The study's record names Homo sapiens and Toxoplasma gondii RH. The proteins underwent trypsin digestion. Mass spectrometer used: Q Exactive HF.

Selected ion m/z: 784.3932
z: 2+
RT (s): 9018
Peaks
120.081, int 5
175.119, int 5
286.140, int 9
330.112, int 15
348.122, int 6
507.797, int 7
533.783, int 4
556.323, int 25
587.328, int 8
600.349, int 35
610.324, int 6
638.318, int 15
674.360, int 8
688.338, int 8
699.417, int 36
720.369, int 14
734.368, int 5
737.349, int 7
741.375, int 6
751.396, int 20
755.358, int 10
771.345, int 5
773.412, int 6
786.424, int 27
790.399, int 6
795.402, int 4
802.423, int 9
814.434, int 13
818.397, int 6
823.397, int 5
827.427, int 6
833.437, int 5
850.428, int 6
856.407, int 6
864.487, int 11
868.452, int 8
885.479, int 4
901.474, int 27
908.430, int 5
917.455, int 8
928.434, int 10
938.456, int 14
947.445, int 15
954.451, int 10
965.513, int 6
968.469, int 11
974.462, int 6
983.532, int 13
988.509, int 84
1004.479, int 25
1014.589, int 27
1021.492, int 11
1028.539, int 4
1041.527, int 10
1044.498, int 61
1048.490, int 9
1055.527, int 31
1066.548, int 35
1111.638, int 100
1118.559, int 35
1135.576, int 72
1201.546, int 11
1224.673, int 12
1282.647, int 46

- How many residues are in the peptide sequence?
  The peptide has 15 residues.

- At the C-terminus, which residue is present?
  Arginine, R.

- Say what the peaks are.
  y1 175.119 | y6 600.349 | y7 699.417 | y9 901.474 | y10 988.509 | y11 1135.576 | y12 1282.647 | b3 286.140 | y11-17 1118.559 | Imm-F 120.081

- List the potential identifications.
    DAVFFSSDVPSGALR (very high, 99%)